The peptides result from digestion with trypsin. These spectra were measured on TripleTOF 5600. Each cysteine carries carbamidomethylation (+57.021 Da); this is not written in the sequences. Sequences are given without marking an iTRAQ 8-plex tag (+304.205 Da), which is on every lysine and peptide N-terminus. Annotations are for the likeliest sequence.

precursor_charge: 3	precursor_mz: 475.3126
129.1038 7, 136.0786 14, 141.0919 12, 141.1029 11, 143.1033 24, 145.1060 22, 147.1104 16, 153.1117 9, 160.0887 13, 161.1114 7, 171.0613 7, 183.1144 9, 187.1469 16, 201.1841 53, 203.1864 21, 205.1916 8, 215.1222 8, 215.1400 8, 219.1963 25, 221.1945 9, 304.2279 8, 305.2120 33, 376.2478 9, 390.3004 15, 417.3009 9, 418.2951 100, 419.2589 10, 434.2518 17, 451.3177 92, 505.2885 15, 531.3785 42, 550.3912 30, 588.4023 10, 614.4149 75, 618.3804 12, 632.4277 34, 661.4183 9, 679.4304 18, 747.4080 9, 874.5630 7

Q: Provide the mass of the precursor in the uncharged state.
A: 1422.916 Da, calculated as (m/z − 1.00728) × 3.

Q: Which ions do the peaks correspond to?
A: 451.3177 [y1 +K] | 550.3912 [y2 +V] | 679.4304 [y3 +E] | 418.2951 [b1 +I] | 531.3785 [b2 +L] | 632.4277 [b3 +T] | 874.5630 [b5 +IE] | 661.4183 [y3-H2O] | 614.4149 [b3-H2O] | 390.3004 [a1] | 215.1400 [int(LT)] | 305.2120 [cleaved tag]

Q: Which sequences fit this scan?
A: ILTIEVK
Confidence: probable
Other candidates: LLTLEVK, unlikely

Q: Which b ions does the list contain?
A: b1, b2, b3 and b5.